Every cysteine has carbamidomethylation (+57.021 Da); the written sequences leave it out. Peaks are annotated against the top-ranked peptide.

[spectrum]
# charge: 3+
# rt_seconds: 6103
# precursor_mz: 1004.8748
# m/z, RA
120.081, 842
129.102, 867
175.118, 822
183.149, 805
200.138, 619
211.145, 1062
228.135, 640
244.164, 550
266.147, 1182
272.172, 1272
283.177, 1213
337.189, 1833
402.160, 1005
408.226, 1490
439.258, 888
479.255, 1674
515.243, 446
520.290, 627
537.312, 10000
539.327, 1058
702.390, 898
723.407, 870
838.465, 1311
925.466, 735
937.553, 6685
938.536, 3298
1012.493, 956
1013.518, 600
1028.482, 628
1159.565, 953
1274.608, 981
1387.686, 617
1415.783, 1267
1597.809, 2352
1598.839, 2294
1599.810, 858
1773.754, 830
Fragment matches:
mz,ion
120.081,Imm-F
175.118,y1
183.149,PL-CO internal
211.145,PL internal
266.147,PPA internal
272.172,y2
408.226,b5-NH3
479.255,PPAAAA internal
520.290,y5-NH3
537.312,y5
723.407,y7
838.465,b10
925.466,y9
937.553,b11
1012.493,y10
1159.565,y11
1274.608,y12
1387.686,y13
1415.783,b17
1597.809,y15
Leading candidate: KPAAGLSAAAVPPAAAAPLLDFSSDSVPPAPR
Estimated probability: 0.90
PTMs: none; Formula: C136H218N36O41; Precursor error: -1.8 ppm; Backbone bonds with an ion: 12 of 31; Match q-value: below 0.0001; Protein match: Reticulon-4 (Rtn4, Q9JK11); Organism: Rattus norvegicus; Neutral mass: 3011.603 Da; Order not fixed by the main ion series: K1-A10, P12-A17, P18-L19, S24-D25, S26-V27, P28-A30

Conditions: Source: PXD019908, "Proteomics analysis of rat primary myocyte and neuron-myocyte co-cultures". Derived from Rattus norvegicus. The study asks how sympathetic neurons affect cardiomyocyte network dynamics and conduction, using neonatal rat cardiomyocyte monocultures and sympathetic stellate neuron–cardiomyocyte co-cultures. Label-free proteomics compared co-cultures with myocyte monocultures. Only the co-culture runs are in this set. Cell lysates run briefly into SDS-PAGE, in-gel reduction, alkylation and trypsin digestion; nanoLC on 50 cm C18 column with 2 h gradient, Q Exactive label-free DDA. Digestion: trypsin. Acquired on Q Exactive.